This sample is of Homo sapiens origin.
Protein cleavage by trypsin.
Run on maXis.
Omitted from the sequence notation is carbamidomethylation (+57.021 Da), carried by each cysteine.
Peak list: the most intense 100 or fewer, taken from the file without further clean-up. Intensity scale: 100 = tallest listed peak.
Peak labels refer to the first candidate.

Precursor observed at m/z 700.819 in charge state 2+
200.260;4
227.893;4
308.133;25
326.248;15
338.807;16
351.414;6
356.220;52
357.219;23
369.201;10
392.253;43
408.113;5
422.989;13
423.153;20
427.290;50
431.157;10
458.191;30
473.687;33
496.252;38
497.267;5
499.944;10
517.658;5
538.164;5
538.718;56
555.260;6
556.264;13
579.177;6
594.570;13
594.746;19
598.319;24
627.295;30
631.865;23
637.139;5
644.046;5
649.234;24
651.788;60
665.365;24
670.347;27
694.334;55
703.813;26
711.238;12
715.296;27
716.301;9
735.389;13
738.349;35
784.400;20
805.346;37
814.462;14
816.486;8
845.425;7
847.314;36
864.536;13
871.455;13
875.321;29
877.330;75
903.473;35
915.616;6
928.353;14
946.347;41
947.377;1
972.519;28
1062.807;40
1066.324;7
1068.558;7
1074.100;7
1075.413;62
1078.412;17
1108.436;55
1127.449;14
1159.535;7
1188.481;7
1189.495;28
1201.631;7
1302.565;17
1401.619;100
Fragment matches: y3 +GHR = 369.201, y5 +AD = 555.260, y6 +C = 715.296, y7 +C = 875.321, y8 +A = 946.347, y8++ = 473.687, y9 +E = 1075.413, y10 +L = 1188.481, y10++ = 594.746, b3 +VLL = 326.248, y8-H2O = 928.353, y6 isotope = 716.301
Possible identities:
* VLLEACCADGHR (fairly confident, 90%)
Monoisotopic mass: 1399.6337 Da; Share of listed intensity explained: 16%; Cleavages seen: 7 of 11; From protein: Fibulin-1 (FBLN1, P23142); Termini: one end was not made by the enzyme; Order not fixed by the main ion series: V1-L2, A8-D9, G10-R12